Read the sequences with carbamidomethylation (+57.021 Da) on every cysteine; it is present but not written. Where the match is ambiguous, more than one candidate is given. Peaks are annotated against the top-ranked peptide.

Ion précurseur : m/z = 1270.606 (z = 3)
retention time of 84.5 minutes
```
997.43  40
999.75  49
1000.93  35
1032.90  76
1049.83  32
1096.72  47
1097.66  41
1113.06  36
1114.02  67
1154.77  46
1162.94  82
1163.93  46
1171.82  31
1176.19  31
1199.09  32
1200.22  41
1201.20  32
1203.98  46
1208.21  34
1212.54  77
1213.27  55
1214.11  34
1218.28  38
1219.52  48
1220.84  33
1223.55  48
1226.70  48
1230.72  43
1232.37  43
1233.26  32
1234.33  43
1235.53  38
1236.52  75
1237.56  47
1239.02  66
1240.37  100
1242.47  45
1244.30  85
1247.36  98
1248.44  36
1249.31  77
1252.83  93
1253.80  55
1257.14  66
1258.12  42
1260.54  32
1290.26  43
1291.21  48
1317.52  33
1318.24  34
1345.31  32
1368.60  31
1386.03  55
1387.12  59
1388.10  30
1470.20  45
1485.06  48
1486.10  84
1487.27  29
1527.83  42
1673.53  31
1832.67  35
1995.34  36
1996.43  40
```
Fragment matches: 1260.54 [y23 2+], 1317.52 [y24 2+], 1114.02 [b21 2+], 1162.94 [b22 2+], 1470.20 [b28 2+], 1527.83 [b29 2+], 1832.67 [b34 2+], 1212.54 [b23 2+ or y22 2+]
Interpretation: WQAHGPLVSTVNPADNQPIAEVVEGSLEDYEEGMK
ID confidence: fairly confident, 90%
Mods: none
Theoretical neutral mass: 3808.7890 Da
Order taken from the database: W1-V11, P13-E21, V23-E28, Y30-M34

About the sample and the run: The digest was prepared with trypsin. Note that fragmentation was by CID. Fragment m/z values are accurate only to about 0.5.